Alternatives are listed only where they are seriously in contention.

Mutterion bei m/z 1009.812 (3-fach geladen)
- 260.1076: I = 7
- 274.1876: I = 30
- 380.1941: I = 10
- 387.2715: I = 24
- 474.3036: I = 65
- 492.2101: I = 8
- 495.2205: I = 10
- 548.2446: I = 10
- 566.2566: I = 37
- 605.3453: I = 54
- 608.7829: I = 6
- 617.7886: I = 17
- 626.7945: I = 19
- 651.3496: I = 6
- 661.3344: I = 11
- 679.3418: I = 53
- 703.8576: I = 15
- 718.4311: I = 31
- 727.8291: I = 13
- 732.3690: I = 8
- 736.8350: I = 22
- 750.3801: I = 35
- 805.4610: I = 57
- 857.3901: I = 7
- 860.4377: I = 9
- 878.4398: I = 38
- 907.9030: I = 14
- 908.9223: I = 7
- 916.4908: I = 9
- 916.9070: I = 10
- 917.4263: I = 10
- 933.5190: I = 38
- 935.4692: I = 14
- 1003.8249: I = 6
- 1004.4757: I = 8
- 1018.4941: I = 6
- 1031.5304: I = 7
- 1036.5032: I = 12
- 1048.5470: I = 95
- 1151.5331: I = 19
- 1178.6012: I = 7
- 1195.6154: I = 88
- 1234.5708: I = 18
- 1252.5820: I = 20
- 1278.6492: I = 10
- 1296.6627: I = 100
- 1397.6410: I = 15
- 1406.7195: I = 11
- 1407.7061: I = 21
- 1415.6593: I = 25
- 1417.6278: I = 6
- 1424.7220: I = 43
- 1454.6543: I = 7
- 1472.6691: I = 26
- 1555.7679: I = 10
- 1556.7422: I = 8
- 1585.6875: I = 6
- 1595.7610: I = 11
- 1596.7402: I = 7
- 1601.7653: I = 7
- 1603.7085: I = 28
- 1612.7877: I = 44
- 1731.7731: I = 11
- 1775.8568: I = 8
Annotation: {"MQ internal": 260.1076, "y2": 274.1876, "b3": 380.1941, "y3": 387.2715, "y4": 474.3036, "QTFD internal": 492.2101, "b4": 495.2205, "b5-H2O": 548.2446, "b5": 566.2566, "y5": 605.3453, "b12-H2O²⁺": 617.7886, "b12²⁺": 626.7945, "a6": 651.3496, "b6-H2O": 661.3344, "b6": 679.3418, "y12-H2O²⁺": 703.8576, "y6": 718.4311, "b14-H2O²⁺": 727.8291, "b7-H2O": 732.3690, "b14²⁺": 736.8350, "b7": 750.3801, "y7": 805.4610, "b8": 878.4398, "b17-H2O²⁺": 907.9030, "y8-NH3": 916.4908, "b17²⁺": 916.9070, "y8": 933.5190, "b10-H2O": 1018.4941, "b10": 1036.5032, "y9": 1048.5470, "b11": 1151.5331, "y10": 1195.6154, "b12-H2O": 1234.5708, "b12": 1252.5820, "y11-H2O": 1278.6492, "y11": 1296.6627, "b13-H2O": 1397.6410, "y12-H2O": 1406.7195, "y12-NH3": 1407.7061, "y12": 1424.7220, "b14-H2O": 1454.6543, "b14": 1472.6691, "y13": 1555.7679, "b15-H2O": 1585.6875, "y14-NH3": 1595.7610, "b15": 1603.7085, "y14": 1612.7877, "b16": 1731.7731, "y15": 1775.8568}
Best hit: EIHDAIAQGTDTYGMQTFDQSLMSLVR
Posterior probability: 99%
PTMs: none
Elemental formula: C129H203N35O45S2
Calculated monoisotopic mass: 3026.4114 Da
Cleavages seen: 22 of 26
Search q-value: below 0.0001
Protein match: Twitching mobility protein (pilT, Q1DAU3)
Position in protein: 326-352
Organism: Myxococcus xanthus
Residues whose order the peaks leave open: E1-H3, G9-T10, V26-R27

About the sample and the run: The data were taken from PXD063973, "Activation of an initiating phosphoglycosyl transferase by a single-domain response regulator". Origin (species): Myxococcus xanthus DK 1622. Recorded for this sample: strain: DK1622 background; material: cells. The peptides come from proteins digested with trypsin. Fragmentation: HCD; instrument: Orbitrap Exploris 480.